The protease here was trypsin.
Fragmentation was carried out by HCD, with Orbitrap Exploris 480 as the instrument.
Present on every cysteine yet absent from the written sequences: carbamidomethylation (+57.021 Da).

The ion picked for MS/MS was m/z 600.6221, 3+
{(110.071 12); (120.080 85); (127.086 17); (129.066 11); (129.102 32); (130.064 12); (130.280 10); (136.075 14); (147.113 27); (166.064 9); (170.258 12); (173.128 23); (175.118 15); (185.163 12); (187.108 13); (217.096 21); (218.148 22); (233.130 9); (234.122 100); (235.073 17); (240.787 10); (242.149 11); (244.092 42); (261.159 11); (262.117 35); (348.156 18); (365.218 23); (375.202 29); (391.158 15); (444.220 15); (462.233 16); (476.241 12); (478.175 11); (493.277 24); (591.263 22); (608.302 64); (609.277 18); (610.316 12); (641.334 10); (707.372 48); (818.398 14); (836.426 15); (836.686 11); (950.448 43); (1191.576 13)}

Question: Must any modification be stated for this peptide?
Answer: Yes, as follows: oxidation on M5.

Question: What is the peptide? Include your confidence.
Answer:
1. NFLSM(ox)IQNEVDQFAK (99%)

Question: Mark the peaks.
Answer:
147.11,y1+
218.15,y2+
365.22,y3+
493.28,y4+
608.30,y5+
707.37,y6+
836.43,y7+
950.45,y8+
262.12,b2+
375.20,b3+
462.23,b4+
609.28,b5+
129.10,y1-H2O+
818.40,y7-H2O+
444.22,b4-H2O+
591.26,b5-H2O+
234.12,a2+
235.07,int(SM(ox))
242.15,int(IQ)
244.09,int(NE)
261.16,int(FL)
348.16,int(LSM(ox))
391.16,int(DQF)
120.08,imm(F)

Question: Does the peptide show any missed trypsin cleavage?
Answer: None were missed.

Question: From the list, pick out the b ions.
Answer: b2, b3, b4 and b5.

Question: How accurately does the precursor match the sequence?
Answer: That is an error of -6.4 ppm, since the calculated m/z is 600.6259.